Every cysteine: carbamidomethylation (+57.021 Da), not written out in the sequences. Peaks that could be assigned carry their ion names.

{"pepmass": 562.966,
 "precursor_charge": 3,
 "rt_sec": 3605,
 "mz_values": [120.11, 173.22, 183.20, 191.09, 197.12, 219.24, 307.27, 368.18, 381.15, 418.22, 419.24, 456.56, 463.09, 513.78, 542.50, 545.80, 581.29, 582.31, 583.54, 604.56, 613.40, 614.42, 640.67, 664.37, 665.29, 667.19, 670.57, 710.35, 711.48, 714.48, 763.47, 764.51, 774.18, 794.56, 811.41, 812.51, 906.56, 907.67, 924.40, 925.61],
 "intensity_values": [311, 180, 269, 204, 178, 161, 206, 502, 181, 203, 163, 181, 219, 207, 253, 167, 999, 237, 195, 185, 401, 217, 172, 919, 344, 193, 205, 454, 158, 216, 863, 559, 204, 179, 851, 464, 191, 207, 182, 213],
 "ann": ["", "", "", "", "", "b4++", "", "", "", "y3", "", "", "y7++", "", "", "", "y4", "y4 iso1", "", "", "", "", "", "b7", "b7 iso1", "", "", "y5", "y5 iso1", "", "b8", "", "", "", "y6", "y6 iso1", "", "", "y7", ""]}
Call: LHSVLGGVLTEYENR
P(correct): 99%
Mods: none
Theoretical neutral mass: 1685.8737 Da
Share of listed intensity explained: 49%
Bond coverage: 7 of 14
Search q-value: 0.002
Taxon: Methylorubrum extorquens
Residues the ladder does not order: L1-V4, L5-G7, E13-R15

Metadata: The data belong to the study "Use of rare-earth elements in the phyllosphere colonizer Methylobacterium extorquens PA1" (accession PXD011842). Sample: Methylorubrum extorquens PA1. Sample conditions: strain: PA1; material: bacterial cells. Protease for the digest: trypsin. Fragmentation was carried out by HCD, with Orbitrap Fusion as the instrument. Fragments were measured at unit resolution, so match them within 0.5 m/z.